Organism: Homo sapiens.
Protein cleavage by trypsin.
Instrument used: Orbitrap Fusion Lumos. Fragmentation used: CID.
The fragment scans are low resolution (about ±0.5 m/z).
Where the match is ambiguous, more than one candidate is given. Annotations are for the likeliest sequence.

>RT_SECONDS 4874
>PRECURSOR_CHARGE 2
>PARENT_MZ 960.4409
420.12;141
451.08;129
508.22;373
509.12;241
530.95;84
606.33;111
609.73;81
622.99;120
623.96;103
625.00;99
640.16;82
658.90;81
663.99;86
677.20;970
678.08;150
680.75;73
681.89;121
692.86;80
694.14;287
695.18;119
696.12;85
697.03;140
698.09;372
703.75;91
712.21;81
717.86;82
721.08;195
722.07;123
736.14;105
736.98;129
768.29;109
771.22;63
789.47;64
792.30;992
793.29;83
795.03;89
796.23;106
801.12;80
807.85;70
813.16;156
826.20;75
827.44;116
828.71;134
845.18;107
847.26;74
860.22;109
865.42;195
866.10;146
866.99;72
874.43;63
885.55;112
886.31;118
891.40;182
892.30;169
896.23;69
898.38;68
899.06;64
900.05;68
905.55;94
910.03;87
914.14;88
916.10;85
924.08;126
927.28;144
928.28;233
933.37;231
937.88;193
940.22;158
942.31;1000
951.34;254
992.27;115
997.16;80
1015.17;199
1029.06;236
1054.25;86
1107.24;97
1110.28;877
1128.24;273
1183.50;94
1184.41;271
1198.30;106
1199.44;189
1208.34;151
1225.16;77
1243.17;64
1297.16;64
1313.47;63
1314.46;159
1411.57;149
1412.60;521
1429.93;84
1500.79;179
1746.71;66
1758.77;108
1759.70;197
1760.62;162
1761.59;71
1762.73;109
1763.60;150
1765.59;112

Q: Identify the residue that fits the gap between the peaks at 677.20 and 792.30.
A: The residue matching the gap of 115.10 is aspartate (D), residue mass 115.03.

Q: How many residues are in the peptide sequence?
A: The peptide is 13 residues long.

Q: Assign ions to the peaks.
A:
451.08,y1 +K(+304.21)
677.20,y3 +PE
792.30,y4 +D
992.27,y6 +SL
1208.34,y8 +TD
712.21,b5
813.16,b6 +T
928.28,b7 +D
1015.17,b8 +S
1128.24,b9 +L
1243.17,b10 +D
530.95,b4-H2O
694.14,b5-H2O
997.16,b8-H2O
1110.28,b9-H2O
1225.16,b10-H2O
951.34,precursor-H2O++
678.08,y3 M+1
695.18,b5-H2O M+1
793.29,y4 M+1

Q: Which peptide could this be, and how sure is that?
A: (+42.01)-M(+15.99)EETYTDSLDPEK(+304.21) (99%)

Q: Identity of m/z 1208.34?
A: Identity of m/z 1208.34: y8 - the last 8 residues (TDSLDPEK), charge 1+.

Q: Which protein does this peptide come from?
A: Gametocyte-specific factor 1 (GTSF1, Q8WW33), residues 1 to 13.

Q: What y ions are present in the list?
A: y1, y3, y4, y6 and y8.

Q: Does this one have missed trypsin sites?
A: No, none.